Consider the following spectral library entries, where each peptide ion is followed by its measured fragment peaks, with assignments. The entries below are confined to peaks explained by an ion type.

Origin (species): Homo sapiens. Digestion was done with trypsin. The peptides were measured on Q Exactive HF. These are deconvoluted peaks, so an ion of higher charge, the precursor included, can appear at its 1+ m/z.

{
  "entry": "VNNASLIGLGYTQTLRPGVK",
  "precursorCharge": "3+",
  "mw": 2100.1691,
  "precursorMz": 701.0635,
  "mz": [147.112, 197.092, 214.118, 228.135, 254.150, 300.130, 311.135, 328.161, 399.199, 400.255, 556.353, 666.885, 669.446, 742.932, 751.938, 770.488, 851.990, 898.538, 999.598, 1162.644, 1219.684, 1332.752, 1389.785, 1502.860],
  "relInt": [183, 125, 421, 236, 96, 106, 103, 117, 62, 221, 86, 70, 61, 56, 247, 151, 116, 232, 122, 134, 578, 53, 999, 65],
  "ann": ["y1", "b2-NH3", "b2", "int. GLG", "int. PGV", "int. NNA", "b3-NH3", "b3", "b4", "y4", "y5", "y12 2+", "y6", "y14-H2O 2+", "y14 2+", "y7", "y16 2+", "y8", "y9", "y10", "y11", "y12", "y13", "y14"]
}
Est. probability: 99%

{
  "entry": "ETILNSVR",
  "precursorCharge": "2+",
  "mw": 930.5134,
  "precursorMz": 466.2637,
  "mz": [158.093, 175.119, 187.106, 187.143, 197.127, 199.180, 203.103, 213.086, 215.140, 227.176, 228.132, 231.097, 257.160, 274.187, 326.170, 343.205, 344.190, 361.218, 457.249, 458.235, 475.262, 588.345, 701.429, 802.476],
  "relInt": [37, 289, 30, 78, 29, 90, 100, 205, 30, 31, 42, 94, 53, 47, 91, 24, 34, 199, 31, 194, 847, 999, 395, 40],
  "ann": ["y1-NH3", "y1", "int. SV", "int. TI-CO", "int. TI-H2O", "int. IL-CO", "a2", "b2-H2O", "int. TI", "int. IL", "int. LN", "b2", "y2-NH3", "y2", "b3-H2O", "y3-H2O", "y3-NH3", "y3", "y4-H2O", "y4-NH3", "y4", "y5", "y6", "y7"]
}
Est. probability: 99%

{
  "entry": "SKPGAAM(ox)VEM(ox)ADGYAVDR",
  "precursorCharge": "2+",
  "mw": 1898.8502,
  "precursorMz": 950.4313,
  "mz": [158.092, 175.119, 216.134, 226.119, 292.129, 297.157, 424.221, 444.189, 460.250, 543.258, 680.335, 795.368, 866.402, 1013.443, 1078.484, 1142.473, 1177.557, 1241.556, 1620.734, 1684.732],
  "relInt": [39, 312, 51, 119, 54, 136, 43, 66, 36, 92, 355, 52, 112, 57, 216, 145, 99, 59, 999, 479],
  "ann": ["y1-NH3", "y1", "b2", "int. PGA", "int. GYA", "int. PGAA", "b5-NH3", "int. PGAAM(ox)", "y4", "int. PGAAM(ox)V", "y6", "y7", "y8", "y9", "y10-CH4SO", "y10", "y11-CH4SO", "y11", "y16-CH4SO", "y16"]
}
Est. probability: 99%

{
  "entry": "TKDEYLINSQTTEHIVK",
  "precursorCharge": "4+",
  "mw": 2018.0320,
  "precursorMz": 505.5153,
  "mz": [147.113, 228.171, 229.155, 246.180, 469.748, 474.214, 625.366, 637.280, 726.412, 732.348, 750.366, 827.466, 938.494, 1042.551],
  "relInt": [999, 191, 169, 413, 158, 139, 189, 607, 180, 160, 686, 743, 162, 143],
  "ann": ["y1", "y2-H2O", "y2-NH3", "y2", "y8-NH3 2+", "b4", "y5", "b5", "y6", "b6-H2O", "b6", "y7", "y8-NH3", "y9"]
}
Est. probability: 99%